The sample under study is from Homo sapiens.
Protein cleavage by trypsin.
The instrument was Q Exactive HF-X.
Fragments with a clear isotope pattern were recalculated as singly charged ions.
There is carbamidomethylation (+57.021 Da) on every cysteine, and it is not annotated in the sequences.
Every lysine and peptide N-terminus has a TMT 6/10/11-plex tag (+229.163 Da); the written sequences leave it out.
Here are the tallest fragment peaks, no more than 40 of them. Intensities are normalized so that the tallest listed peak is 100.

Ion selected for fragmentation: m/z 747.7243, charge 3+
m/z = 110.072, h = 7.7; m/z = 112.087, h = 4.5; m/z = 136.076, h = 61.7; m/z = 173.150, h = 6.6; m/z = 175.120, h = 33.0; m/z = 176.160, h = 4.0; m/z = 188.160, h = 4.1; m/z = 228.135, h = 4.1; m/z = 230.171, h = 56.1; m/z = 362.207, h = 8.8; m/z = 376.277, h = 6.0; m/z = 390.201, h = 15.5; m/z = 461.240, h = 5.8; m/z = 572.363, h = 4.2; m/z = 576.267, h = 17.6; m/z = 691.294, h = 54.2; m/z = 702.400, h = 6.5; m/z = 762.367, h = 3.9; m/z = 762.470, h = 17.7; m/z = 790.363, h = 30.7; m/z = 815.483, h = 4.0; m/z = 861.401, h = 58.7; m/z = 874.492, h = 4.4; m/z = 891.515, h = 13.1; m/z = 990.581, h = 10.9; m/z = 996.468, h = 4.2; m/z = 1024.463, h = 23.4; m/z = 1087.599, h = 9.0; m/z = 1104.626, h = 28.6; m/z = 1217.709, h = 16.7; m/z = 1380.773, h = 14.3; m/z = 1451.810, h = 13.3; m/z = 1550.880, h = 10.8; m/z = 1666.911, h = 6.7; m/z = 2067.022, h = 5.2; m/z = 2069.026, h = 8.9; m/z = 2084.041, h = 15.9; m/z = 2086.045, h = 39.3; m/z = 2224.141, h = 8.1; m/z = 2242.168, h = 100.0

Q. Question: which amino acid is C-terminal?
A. Arginine [R].

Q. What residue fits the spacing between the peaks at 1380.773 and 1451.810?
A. Subtraction gives 71.037, which matches the residue mass of alanine (A) (71.037).

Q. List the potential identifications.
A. CADDVAYINVETKER
Certainty: confident

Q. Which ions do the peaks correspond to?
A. 175.12 [y1+], 762.47 [y4+], 891.52 [y5+], 990.58 [y6+], 1104.63 [y7+], 1217.71 [y8+], 1380.77 [y9+], 1451.81 [y10+], 1550.88 [y11+], 390.20 [b1+], 461.24 [b2+], 576.27 [b3+], 691.29 [b4+], 790.36 [b5+], 861.40 [b6+], 1024.46 [b7+], 874.49 [y5-NH3+], 1087.60 [y7-NH3+], 362.21 [a1+], 762.37 [a5+], 996.47 [a7+], 228.14 [internal IN], 112.09 [immonium R-NH3], 136.08 [immonium Y], 230.17 [tag ion]